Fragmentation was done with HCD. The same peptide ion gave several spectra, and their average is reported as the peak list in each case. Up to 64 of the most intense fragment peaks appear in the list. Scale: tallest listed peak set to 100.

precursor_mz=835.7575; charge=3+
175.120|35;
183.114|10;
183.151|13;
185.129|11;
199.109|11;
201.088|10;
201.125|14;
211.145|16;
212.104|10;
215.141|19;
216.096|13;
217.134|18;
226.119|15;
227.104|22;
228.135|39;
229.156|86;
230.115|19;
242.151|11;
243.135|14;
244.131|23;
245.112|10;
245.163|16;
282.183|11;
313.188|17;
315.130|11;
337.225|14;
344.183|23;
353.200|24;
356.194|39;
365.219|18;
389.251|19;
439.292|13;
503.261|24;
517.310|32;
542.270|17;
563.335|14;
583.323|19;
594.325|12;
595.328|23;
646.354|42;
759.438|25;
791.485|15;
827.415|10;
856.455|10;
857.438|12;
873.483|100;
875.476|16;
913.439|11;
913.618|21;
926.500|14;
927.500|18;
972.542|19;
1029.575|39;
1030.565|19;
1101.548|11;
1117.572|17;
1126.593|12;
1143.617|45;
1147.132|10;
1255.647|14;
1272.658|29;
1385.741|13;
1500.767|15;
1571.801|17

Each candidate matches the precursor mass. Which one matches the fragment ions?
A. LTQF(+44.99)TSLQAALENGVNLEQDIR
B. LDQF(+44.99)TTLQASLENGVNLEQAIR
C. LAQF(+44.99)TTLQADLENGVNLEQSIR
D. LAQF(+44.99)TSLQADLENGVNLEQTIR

D
Ion matches (b and y): 2 for A, 2 for B, 3 for C and 15 for D.

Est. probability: 0.99
Peaks accounted for:
175.120	y1
185.129	b2
313.188	b3
315.130	internal QAD
389.251	y3
517.310	y4
646.354	y5
759.438	y6
856.455	y7-NH3
873.483	y7
972.542	y8
1029.575	y9
1030.565	y9 iso1
1126.593	y10-NH3
1143.617	y10
1272.658	y11
1385.741	y12
1500.767	y13
1571.801	y14